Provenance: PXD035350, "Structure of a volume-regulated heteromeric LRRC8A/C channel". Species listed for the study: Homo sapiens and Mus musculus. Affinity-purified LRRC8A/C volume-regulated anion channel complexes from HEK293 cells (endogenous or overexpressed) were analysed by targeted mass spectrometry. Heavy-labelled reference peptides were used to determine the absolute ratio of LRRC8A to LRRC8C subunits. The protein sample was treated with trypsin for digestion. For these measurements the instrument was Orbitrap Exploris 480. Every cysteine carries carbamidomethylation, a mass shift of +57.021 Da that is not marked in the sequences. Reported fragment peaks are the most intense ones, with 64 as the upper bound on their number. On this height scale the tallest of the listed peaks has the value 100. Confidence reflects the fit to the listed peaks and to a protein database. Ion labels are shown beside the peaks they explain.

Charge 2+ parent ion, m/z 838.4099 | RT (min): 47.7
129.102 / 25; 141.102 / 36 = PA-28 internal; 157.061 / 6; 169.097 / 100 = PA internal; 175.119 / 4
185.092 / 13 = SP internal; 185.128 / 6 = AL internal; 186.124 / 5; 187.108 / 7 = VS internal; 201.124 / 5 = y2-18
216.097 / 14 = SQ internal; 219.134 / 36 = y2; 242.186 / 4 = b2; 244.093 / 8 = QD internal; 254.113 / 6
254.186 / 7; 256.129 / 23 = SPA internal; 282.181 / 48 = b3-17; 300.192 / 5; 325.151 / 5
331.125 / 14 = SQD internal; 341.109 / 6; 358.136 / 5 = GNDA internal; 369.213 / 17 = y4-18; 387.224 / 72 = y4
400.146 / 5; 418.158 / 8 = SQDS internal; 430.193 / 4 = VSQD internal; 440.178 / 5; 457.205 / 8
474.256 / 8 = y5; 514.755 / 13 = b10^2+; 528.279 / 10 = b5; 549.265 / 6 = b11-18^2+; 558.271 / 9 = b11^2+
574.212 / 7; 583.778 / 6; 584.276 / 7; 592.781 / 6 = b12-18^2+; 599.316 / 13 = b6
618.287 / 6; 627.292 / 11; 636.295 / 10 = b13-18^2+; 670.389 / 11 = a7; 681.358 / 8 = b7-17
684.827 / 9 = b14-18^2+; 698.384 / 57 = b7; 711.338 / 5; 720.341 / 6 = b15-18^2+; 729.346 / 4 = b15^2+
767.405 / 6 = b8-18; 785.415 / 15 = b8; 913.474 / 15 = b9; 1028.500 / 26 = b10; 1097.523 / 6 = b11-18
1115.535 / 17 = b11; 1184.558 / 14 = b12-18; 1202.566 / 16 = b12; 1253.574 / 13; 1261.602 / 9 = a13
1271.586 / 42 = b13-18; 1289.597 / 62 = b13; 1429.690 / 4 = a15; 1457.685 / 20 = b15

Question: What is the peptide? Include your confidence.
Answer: KLGNDAVSQDSSSPALS (99%)

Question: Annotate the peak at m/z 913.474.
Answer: The peak at m/z 913.474 is b9: the first 9 residues (KLGNDAVSQ), charge 1+.